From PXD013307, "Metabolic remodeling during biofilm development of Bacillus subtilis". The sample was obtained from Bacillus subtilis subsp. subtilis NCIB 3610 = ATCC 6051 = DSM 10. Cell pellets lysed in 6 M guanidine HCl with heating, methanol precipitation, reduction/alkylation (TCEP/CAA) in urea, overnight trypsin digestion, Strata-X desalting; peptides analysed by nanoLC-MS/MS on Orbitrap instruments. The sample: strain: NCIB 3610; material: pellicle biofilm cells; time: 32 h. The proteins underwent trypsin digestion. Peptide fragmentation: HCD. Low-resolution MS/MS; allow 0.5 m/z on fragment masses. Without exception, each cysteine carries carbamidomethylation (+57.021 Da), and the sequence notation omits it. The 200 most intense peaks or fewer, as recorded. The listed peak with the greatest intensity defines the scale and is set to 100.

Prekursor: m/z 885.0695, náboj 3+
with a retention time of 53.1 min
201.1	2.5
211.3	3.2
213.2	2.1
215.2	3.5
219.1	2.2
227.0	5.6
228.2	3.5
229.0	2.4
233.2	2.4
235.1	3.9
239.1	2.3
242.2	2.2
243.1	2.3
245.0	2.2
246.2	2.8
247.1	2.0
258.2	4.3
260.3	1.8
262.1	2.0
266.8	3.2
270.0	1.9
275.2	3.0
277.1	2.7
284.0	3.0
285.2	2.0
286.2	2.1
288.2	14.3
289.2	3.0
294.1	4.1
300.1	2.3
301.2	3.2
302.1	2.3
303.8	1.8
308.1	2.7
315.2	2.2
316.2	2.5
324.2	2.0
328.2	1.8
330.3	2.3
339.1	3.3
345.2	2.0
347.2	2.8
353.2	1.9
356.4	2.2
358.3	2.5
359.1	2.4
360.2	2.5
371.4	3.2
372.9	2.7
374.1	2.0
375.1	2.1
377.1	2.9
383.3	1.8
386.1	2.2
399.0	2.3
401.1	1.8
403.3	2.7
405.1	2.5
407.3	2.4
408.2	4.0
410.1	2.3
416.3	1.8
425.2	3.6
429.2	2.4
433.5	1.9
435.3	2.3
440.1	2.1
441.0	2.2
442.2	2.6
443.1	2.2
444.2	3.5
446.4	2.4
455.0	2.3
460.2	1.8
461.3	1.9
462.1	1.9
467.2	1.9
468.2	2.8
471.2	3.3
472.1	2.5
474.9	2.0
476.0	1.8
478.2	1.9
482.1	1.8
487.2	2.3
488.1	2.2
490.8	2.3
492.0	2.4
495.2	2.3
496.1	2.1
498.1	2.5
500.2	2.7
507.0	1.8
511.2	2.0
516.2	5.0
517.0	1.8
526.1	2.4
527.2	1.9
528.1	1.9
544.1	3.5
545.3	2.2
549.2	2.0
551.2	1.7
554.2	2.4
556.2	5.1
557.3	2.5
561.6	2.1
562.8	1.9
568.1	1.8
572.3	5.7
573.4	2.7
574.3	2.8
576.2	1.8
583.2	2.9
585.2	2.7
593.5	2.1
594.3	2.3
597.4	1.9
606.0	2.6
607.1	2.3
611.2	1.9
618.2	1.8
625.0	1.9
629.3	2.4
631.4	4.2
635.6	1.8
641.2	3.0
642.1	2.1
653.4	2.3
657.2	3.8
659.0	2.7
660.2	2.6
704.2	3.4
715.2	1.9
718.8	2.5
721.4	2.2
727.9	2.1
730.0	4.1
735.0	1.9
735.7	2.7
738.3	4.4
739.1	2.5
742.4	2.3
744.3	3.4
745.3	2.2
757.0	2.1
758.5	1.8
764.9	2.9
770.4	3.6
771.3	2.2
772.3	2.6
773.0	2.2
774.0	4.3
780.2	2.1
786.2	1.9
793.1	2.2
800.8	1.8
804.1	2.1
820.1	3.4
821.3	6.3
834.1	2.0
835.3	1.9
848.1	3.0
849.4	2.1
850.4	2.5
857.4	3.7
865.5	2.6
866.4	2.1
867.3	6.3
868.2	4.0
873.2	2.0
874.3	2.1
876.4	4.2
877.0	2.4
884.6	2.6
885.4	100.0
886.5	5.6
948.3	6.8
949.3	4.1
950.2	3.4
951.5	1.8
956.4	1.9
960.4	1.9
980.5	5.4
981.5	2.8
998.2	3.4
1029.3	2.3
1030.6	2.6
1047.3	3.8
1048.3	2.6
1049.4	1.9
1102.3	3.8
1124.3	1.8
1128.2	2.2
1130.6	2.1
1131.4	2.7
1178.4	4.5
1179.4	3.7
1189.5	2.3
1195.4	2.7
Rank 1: HTSFVSCEVMPEFNDEIDIDIR, probability 0.98
Modifications: only the fixed ones | Error: +1.2 ppm | Intensity explained: 10% | Bond coverage: 9 of 21 | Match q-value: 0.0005 | Source protein: Peptide chain release factor 2 (prfB, P28367) | Species: Bacillus subtilis | Precursor neutral mass: 2652.187 Da
Peak identities: 239.1 = b2, 288.2 = y2, 403.3 = y3, 516.2 = y4, 517.0 = y4 13C, 572.3 = b5, 573.4 = b5 13C, 631.4 = y5, 738.3 = y12++, 744.3 = y6, 948.3 = b8, 949.3 = b8 13C, 1178.4 = b10, 1179.4 = b10 13C